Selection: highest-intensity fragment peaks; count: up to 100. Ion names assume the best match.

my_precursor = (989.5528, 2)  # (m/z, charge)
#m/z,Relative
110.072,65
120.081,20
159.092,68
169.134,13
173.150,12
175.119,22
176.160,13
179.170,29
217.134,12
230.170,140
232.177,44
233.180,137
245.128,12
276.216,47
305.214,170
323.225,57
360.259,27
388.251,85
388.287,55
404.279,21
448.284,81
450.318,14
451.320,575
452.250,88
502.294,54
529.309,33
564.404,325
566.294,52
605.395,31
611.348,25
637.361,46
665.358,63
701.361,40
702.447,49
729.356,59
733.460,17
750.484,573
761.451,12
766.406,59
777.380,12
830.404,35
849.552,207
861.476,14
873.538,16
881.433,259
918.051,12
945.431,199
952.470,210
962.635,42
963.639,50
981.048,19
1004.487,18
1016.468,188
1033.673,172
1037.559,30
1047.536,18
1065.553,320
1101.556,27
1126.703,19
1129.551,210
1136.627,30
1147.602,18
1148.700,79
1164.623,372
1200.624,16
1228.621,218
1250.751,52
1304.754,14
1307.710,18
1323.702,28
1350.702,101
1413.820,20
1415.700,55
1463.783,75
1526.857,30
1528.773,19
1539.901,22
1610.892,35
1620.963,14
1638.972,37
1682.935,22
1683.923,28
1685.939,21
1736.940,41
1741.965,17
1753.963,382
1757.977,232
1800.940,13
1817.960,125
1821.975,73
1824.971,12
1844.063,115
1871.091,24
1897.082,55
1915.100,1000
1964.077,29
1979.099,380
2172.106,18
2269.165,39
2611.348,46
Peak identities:
451.320: y1
564.404: y2
750.484: y3
849.552: y4
962.635: y5
1033.673: y6
1148.700: y7
1526.857: y10
452.250: b1
566.294: b2
729.356: b3
830.404: b4
945.431: b5
1016.468: b6
1129.551: b7
1228.621: b8
733.460: y3-NH3
502.294: b2-CH4SO
665.358: b3-CH4SO
766.406: b4-CH4SO
881.433: b5-CH4SO
952.470: b6-CH4SO
1065.553: b7-CH4SO
1164.623: b8-CH4SO
1350.702: b9-CH4SO
1463.783: b10-CH4SO
701.361: a3
1101.556: a7
1200.624: a8
981.048: precursor-NH3++
159.092: Imm-W
305.214: cleaved tag
963.639: y5 isotope
Assignment: (+304.21)-M(+15.99)NYTDALVWLK(+304.21) [high, 99%]
Elemental formula: C79[13C]14H146N16[15N]4O24S
Monoisotopic mass: 1977.0891 Da
Precursor error: +1.0 ppm
Share of listed intensity explained: 54%
Bond coverage: 10 of 10
Precursor neutral mass: 1977.091 Da
Order not shown by the fragments: none

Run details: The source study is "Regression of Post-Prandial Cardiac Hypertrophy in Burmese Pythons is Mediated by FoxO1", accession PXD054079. In terms of species, the sample is from Python bivittatus. The sample: material: heart ventricle tissue; mixed: pooled feeding timepoints (TMT multiplex). Protease used: trypsin. Mass spectrometer used: Q Exactive HF-X. Fragments with a clear isotope pattern were recalculated as singly charged ions.